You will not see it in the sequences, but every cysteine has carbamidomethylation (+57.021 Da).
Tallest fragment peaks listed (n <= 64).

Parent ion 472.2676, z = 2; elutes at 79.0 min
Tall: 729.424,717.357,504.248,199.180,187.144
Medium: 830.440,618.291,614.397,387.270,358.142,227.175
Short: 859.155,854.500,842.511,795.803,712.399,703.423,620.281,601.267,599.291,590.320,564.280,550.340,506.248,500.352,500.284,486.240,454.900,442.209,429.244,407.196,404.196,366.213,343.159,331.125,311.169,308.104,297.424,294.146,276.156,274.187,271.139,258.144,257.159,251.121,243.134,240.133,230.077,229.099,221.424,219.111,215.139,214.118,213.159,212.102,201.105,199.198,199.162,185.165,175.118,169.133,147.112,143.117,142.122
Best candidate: LLVNPMEK, secure
Intensity explained: 49% | Species: Bdellovibrio bacteriovorus | Precursor neutral mass: 942.521 Da | Stretches of unproven order: none
Annotation:
y1	147.11
internal LV-CO	185.17
a2	199.18
internal PM-CO	201.11
internal NP	212.10
internal LV	213.16
internal VN	214.12
b2	227.18
internal PM	229.10
y2-H2O	258.14
y2	276.16
internal VNP	311.17
internal PME	358.14
y3	407.20
internal VNPM	442.21
y4-H2O	486.24
y4	504.25
y5-NH3	601.27
y5	618.29
y6	717.36
y7	830.44
Probably mixed in: TIDNIIVR [z=2] - y1 175.12, b2 215.14, y2 274.19, y3 387.27, y4 500.35, y5 614.40, y6 729.42, y7 842.51

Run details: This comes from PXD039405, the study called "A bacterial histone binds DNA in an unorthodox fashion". Protease for the digest: trypsin. The fragments were produced by HCD.